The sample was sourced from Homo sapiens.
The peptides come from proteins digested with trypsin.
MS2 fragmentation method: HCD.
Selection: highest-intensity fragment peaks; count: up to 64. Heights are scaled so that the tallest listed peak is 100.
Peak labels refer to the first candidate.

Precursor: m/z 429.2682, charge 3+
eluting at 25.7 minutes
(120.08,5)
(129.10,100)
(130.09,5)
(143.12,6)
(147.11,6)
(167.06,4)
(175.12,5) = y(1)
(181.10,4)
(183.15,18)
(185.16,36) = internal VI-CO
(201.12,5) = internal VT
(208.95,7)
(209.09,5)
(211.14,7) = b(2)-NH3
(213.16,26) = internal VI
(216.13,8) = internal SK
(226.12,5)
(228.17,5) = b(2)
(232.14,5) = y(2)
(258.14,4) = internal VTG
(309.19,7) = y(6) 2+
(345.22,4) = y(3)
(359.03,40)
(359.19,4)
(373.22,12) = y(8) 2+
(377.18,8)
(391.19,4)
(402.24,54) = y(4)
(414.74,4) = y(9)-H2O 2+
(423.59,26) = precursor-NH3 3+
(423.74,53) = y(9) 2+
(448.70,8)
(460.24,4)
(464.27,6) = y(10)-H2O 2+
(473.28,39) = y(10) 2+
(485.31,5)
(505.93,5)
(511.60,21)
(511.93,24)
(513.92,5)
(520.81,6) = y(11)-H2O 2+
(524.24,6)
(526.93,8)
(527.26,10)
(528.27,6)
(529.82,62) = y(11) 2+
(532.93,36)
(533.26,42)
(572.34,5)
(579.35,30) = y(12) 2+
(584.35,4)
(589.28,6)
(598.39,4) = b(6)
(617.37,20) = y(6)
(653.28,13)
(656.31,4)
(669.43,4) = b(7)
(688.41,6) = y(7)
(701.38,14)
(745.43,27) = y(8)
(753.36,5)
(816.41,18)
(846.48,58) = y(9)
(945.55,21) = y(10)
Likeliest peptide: KVIVTGASKGIGR
Chance of being right: 99%
PTMs: none
Formula: C56H104N18O16
Monoisotopic mass: 1284.7878 Da
Precursor mass error: -3.9 ppm
Matched intensity: 53%
Bonds covered: 11 of 12
Source protein: 11-beta-hydroxysteroid dehydrogenase 1 (HSD11B1, P28845)
Protein's organism: Homo sapiens
Measured neutral mass: 1284.783 Da
Order not shown by the fragments: S8-K9